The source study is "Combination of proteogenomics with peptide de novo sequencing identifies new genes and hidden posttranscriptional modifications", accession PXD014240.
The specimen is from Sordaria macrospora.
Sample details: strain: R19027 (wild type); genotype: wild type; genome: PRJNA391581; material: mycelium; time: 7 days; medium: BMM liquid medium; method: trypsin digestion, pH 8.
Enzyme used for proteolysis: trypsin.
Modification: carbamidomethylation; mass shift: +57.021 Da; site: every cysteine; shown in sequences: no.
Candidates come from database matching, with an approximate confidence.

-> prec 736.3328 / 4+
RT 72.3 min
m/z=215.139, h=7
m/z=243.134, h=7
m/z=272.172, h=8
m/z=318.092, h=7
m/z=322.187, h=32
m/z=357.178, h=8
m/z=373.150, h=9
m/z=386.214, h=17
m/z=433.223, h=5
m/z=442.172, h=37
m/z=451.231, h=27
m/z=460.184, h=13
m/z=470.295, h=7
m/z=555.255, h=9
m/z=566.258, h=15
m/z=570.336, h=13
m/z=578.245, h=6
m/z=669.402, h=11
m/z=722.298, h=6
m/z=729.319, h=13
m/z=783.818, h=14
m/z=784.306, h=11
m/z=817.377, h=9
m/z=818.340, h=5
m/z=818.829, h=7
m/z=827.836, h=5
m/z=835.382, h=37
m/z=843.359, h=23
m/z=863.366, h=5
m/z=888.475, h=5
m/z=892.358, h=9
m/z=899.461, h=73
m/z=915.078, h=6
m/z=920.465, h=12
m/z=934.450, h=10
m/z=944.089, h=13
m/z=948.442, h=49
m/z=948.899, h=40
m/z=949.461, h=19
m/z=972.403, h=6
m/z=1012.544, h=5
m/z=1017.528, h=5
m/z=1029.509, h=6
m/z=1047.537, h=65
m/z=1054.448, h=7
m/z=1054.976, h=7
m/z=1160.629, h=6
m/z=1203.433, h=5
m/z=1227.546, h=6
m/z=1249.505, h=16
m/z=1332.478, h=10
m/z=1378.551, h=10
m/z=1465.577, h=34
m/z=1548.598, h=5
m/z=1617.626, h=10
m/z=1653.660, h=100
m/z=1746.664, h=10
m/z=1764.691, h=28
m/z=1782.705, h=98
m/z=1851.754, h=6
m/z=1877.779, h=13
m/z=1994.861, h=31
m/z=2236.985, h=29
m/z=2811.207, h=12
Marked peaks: {"322.187": "y2", "451.231": "y3", "566.258": "y4", "729.319": "y5", "843.359": "y6", "972.403": "y7", "1378.551": "y11", "1465.577": "y12", "783.818": "y13++", "1653.660": "y14", "1782.705": "y15", "1994.861": "y17", "2236.985": "y19", "578.245": "b5", "835.382": "b7", "1047.537": "b9", "1160.629": "b10", "433.223": "y3-H2O", "818.829": "y14-NH3++", "1764.691": "y15-H2O", "1877.779": "y16-H2O", "2811.207": "y24-H2O", "817.377": "b7-H2O", "215.139": "internal EI-CO", "243.134": "internal EI", "318.092": "internal SDD", "470.295": "internal KEIV"}
Top hit: LSDDFKEIVIESTSEGPTENYDEFR with a sodium ion in place of a proton (+21.982 Da) (unlocalised)
Certainty: probable, 90%
Precursor neutral mass: 2941.302 Da